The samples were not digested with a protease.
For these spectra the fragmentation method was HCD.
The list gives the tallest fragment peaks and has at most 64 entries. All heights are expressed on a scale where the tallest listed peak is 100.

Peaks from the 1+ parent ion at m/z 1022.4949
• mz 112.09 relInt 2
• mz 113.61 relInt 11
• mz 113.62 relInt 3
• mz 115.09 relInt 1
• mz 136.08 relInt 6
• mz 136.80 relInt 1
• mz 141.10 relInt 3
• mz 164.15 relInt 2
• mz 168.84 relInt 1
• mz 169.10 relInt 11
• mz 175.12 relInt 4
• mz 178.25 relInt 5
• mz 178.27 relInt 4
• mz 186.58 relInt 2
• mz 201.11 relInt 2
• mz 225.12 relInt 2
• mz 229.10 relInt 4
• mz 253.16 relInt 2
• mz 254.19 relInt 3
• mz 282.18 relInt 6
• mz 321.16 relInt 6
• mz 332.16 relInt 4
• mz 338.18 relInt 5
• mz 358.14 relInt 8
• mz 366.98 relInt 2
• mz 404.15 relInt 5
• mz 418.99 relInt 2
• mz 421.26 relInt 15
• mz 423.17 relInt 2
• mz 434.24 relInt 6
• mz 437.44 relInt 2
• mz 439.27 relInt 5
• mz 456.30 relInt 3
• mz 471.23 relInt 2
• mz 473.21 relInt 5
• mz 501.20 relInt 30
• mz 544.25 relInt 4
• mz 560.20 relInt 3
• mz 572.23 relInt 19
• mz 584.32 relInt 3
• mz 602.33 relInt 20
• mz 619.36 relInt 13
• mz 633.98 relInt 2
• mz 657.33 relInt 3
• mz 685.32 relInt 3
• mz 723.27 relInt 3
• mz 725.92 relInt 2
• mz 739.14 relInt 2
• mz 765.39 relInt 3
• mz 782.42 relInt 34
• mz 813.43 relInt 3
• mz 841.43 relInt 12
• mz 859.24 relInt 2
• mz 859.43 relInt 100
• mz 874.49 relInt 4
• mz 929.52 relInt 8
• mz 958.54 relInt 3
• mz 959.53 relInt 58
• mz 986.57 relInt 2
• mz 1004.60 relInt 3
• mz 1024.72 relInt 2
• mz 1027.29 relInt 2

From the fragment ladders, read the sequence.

In neutral form, the 1+ precursor at m/z 1022.4949 has a mass of 1021.488 Da.

With water plus a proton (19.018) as the starting point, the y ladder from the C-terminus reads:
y2 338.18: +319.16 = maybe R + Y; order not shown
y ion 619.36: +281.18 = residues left unassigned
y ion 782.42: +163.06 = Y
Intact peptide (MH+) less the final y ion: 240.07 = maybe C + H; order not shown

b series, N-terminal end first, starting from the mass of a proton (1.007):
b ion 404.15: +403.14 = residues left unassigned
b ion 501.20: +97.05 = P
b ion 572.23: +71.03 = A
b ion 685.32: +113.09 = L/I
b ion 841.43: +156.11 = R
Remaining mass between the last b ion and MH+ - H2O: 163.05 = Y

Sequence with mass gaps: [240.07]YPALRY. Any L could be I.

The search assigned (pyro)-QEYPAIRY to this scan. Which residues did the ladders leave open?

240.07 = (pyro)-QE (calculated 240.075)
Calculated mass 1021.487 Da; observed 1021.488 Da.

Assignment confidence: high
Marked peaks:
782.42 → y6
501.20 → b4
602.33 → y5-NH3
572.23 → b5
619.36 → y5
841.43 → b7
282.18 → internal-PAI
136.08 → Imm-Y
473.21 → a4
338.18 → y2
404.15 → b3
544.25 → a5
332.16 → internal-YPA
685.32 → b6
813.43 → a7
765.39 → y6-NH3
657.33 → a6
112.09 → Imm-R-NH3